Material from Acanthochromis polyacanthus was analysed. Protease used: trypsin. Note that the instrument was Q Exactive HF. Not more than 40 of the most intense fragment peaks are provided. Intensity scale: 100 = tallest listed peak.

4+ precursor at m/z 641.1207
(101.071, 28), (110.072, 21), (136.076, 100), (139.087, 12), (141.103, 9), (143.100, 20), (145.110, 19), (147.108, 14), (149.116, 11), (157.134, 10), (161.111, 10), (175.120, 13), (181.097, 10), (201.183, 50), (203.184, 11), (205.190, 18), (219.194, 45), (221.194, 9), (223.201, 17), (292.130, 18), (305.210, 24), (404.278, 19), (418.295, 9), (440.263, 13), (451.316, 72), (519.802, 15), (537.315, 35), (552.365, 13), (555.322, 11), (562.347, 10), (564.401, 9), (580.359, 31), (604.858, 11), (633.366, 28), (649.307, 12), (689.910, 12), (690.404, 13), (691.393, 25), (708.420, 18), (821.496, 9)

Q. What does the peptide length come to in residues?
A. It contains 19 residues.

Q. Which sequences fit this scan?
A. [+304.2054]-VAAQVGHAAVGLYQALQEK[+304.2054]
Posterior probability: 0.99

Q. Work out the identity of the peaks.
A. y1 = 451.316, y2 = 580.359, y3 = 708.420, y4 = 821.496, b1 = 404.278, b8²⁺ = 519.802, b9²⁺ = 555.322, b10²⁺ = 604.858, b11²⁺ = 633.366, b12²⁺ = 689.910, y2-H2O = 562.347, y3-H2O = 690.404, y3-NH3 = 691.393, internal-YQ = 292.130, imm Q = 101.071, imm H = 110.072, imm Y = 136.076, whole tag = 305.210

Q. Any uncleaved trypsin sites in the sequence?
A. None present.

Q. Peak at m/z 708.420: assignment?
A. Peak at m/z 708.420, assigned y3: the last 3 residues (QEK), charge 1+.

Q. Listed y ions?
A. y1, y2, y3 and y4.